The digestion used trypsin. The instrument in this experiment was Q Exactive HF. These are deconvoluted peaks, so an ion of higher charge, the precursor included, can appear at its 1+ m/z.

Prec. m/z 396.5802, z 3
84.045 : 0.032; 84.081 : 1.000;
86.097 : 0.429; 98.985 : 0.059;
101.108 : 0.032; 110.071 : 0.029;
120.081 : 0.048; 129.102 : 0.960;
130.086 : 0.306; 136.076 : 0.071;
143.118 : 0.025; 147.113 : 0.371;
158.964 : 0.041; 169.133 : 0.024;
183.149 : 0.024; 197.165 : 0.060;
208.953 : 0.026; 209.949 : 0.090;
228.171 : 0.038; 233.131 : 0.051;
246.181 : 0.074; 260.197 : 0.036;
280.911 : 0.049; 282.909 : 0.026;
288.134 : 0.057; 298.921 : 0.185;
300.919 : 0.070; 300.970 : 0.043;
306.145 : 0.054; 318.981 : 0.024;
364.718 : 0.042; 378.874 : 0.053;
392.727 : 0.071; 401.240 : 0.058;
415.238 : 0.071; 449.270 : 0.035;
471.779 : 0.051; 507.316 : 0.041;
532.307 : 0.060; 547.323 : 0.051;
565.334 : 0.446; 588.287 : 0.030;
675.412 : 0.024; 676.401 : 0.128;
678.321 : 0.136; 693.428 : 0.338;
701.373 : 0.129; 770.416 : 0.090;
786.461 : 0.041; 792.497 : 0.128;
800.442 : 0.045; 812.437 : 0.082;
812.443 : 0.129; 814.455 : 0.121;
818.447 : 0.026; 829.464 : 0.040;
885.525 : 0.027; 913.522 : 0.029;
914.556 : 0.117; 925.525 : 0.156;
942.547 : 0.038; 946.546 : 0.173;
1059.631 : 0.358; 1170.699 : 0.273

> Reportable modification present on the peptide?
No.

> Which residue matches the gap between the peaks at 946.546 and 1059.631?
Gap: 113.085 | Match: leucine or isoleucine (L/I) | Residue mass: 113.084

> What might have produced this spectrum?
* KINRPGYIVK | 99%

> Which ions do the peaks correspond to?
84.08 [immonium K-NH3]; 86.10 [immonium L/I]; 101.11 [a1]; 129.10 [y1-H2O]; 130.09 [y1-NH3]; 136.08 [immonium Y]; 147.11 [y1]; 228.17 [y2-H2O]; 246.18 [y2]; 415.24 [b7^2+]; 471.78 [b8^2+]; 676.40 [y6]; 812.44 [b7-NH3]; 829.46 [b7]; 914.56 [a8]; 925.53 [b8-NH3]; 942.55 [b8]; 946.55 [y8]; 1059.63 [y9]

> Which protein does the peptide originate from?
Small ribosomal subunit protein uS4 (rps4p, A0A060HHK3), residues 136 to 145.

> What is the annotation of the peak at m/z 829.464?
m/z 829.464 is labelled b7, which refers to the first 7 residues (KINRPGY), charge 1+.